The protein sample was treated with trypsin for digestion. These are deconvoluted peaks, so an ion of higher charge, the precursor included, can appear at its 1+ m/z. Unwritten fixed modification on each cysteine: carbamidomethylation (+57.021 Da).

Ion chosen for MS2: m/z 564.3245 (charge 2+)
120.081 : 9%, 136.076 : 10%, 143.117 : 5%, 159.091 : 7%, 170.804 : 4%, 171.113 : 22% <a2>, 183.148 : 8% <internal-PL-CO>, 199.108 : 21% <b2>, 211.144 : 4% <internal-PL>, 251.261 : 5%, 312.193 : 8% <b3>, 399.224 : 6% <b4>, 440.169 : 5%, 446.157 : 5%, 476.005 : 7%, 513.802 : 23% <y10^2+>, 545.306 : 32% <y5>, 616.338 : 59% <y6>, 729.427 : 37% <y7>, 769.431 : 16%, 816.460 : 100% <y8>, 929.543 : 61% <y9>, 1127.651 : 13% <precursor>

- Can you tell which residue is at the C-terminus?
  Arginine (R)

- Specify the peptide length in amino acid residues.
  Number of residues: 11.

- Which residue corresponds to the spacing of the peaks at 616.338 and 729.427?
  Between the peaks lies a gap of 113.089, matching leucine or isoleucine (L/I), for which the residue mass is 113.084.

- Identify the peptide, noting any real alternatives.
  TPLSLAAELGR (0.99)

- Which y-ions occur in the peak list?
  y5, y6, y7, y8, y9 and y10.

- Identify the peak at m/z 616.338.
  Ion y6 is the peak at m/z 616.338: the last 6 residues (AAELGR), charge 1+.

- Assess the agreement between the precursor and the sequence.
  Calculation gives m/z 564.3246, hence an error of -0.2 ppm.